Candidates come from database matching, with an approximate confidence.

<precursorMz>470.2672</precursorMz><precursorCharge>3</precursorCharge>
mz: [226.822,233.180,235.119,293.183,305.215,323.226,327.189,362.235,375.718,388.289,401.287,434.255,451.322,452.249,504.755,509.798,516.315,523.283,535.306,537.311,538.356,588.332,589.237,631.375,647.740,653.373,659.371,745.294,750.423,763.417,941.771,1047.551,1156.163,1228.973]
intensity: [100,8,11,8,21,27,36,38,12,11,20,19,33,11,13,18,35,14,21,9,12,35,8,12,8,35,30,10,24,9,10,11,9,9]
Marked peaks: 401.287 [y3], 516.315 [y4], 653.373 [y5], 327.189 [y5 2+], 750.423 [y6], 375.718 [y6 2+], 1047.551 [y9], 362.235 [b1], 588.332 [b3], 659.371 [b4], 504.755 [b7 2+], 631.375 [a4], 235.119 [PH internal], 305.215 [whole tag]
Best hit: [TMTpro]-GPEAPHDILR
How sure: 99%
Modifications: a TMTpro tag on the N-terminus
Formula: C56[13C]7H102N16[15N]2O18
Intensity explained: 48%
Backbone bonds with an ion: 6 of 9
Neutral mass: 1407.780 Da
Specificity: one end was not made by the enzyme
Residues the ladder does not order: P2-E3, I8-R10

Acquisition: Protease used: trypsin. Source instrument: Orbitrap Fusion Lumos.